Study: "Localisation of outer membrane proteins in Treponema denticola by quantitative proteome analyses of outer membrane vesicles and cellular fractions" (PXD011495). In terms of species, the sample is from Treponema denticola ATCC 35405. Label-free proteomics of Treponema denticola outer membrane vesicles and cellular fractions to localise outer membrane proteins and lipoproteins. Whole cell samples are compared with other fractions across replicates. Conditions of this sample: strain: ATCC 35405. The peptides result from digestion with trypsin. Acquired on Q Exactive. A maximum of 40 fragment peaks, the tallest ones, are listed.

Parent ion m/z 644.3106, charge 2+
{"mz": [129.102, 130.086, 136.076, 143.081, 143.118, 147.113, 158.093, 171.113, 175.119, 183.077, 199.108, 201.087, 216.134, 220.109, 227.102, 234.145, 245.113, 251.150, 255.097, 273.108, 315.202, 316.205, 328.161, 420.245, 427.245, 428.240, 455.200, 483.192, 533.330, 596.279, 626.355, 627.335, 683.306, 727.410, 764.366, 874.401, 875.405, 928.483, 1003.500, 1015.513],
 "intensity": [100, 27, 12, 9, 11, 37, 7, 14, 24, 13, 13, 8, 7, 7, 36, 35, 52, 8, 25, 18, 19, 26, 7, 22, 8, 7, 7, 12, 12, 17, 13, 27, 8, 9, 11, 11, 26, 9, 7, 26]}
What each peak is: 147.113 = y1 +K; 234.145 = y2 +S; 420.245 = y4 +SV; 533.330 = y5 +L; 727.410 = y7 +GH; 928.483 = y9 +SN; 1015.513 = y10 +S; 273.108 = b2 +[+42.0106]-TE; 129.102 = y1-H2O; 130.086 = y1-NH3; 216.134 = y2-H2O; 315.202 = y3-H2O; 255.097 = b2-H2O; 245.113 = a2
Top candidate: [+42.0106]-TESSNGHLSVSK, fairly confident
Modified residues: acetylation on the N-terminus | Theoretical neutral mass: 1286.6103 Da | Precursor mass error: -2.8 ppm | Intensity explained: 53% | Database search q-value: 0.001 | Protein: Cytidylate kinase (cmk, Q73KY7) | Protein positions: 322-333 | Stretches of unproven order: T1-E2, S4-N5, G6-H7, S9-V10